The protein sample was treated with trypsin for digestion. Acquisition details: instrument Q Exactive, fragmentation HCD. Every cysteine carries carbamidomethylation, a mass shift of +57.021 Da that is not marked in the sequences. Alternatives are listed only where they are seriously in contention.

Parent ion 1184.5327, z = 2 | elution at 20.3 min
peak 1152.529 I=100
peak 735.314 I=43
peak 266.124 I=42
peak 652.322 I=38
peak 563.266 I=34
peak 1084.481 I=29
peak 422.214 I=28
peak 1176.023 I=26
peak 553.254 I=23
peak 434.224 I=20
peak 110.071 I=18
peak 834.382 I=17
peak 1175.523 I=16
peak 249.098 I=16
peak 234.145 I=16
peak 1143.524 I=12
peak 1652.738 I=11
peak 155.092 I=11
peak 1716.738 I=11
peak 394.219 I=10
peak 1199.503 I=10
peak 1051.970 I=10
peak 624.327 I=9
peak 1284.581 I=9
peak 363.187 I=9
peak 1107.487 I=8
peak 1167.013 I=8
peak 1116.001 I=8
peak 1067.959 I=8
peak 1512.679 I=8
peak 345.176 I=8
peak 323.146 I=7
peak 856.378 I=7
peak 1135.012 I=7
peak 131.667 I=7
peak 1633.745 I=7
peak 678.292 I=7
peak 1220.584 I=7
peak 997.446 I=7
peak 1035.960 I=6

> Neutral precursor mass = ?
2367.051 Da, i.e. (m/z − 1.00728) × 2.

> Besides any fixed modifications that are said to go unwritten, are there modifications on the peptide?
Yes, it has oxidation on M8 and deamidation on Q20.

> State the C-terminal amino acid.
Lysine, K.

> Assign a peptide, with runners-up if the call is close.
HQGVMVGM(+15.99)GQKDSYVGDEAQ(+0.98)SK (prob. 99%)

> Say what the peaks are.
110.071 immonium H; 234.145 y2; 249.098 b2-NH3; 266.124 b2; 323.146 b3; 345.176 y3-H2O; 363.187 y3; 394.219 a4; 422.214 b4; 434.224 y4; 553.254 b5; 563.266 y5; 624.327 a6; 652.322 b6; 678.292 y6; 735.314 y7; 834.382 y8; 856.378 b8; 997.446 y9; 1051.970 y20²⁺; 1067.959 b20²⁺; 1084.481 y10; 1107.487 y21-NH3²⁺; 1116.001 y21²⁺; 1152.529 b11-NH3; 1175.523 prec-H2O²⁺; 1176.023 prec-NH3²⁺; 1199.503 y11; 1220.584 b12-CH4SO; 1284.581 b12; 1512.679 y14; 1633.745 b15; 1652.738 y16-CH4SO; 1716.738 y16

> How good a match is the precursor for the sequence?
Calculation gives m/z 1184.5308, hence an error of +1.6 ppm.

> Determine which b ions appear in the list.
b2, b3, b4, b5, b6, b8, b12, b15 and b20.

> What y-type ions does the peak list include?
y2, y3, y4, y5, y6, y7, y8, y9, y10, y11, y14, y16, y20 and y21.